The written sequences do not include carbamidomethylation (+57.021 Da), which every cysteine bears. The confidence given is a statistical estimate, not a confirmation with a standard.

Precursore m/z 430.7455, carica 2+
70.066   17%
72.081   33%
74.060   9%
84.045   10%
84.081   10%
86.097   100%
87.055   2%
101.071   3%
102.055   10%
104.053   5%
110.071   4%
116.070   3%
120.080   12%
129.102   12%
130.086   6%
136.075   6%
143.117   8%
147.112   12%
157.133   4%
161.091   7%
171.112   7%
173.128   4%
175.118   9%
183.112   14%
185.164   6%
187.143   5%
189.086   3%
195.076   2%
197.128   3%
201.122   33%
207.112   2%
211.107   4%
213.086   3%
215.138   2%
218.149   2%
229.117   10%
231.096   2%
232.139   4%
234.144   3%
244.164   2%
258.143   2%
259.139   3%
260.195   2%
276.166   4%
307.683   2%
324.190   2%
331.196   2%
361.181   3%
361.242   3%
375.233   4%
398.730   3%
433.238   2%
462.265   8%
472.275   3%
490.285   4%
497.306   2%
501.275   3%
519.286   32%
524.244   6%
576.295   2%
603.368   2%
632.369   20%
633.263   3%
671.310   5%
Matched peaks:
175.12  y1 +R
276.17  y2 +T
375.23  y3 +V
462.27  y4 +S
519.29  y5 +G
632.37  y6 +L
229.12  b2 +EV
259.14  y2-NH3
501.28  y5-H2O
307.68  y6-H2O 2+
211.11  b2-H2O
324.19  b3-H2O
102.06  a1
201.12  a2
143.12  LG-CO internal
171.11  LG internal
258.14  LGS internal
72.08  imm. V
74.06  imm. T
84.05  imm. E-H2O
86.10  imm. L/I
Leading candidate: EVLGSVTR
Reliability: 98%
Calculated monoisotopic mass: 859.4763 Da | Matched intensity: 60% | Cleavages seen: 6 of 7 | Residues whose order the peaks leave open: E1-V2

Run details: In terms of species, the sample is from Sparus aurata. The sample: material: skin mucus; treatment: hypoxia. Protease for the digest: trypsin. Instrument for these spectra: Q Exactive.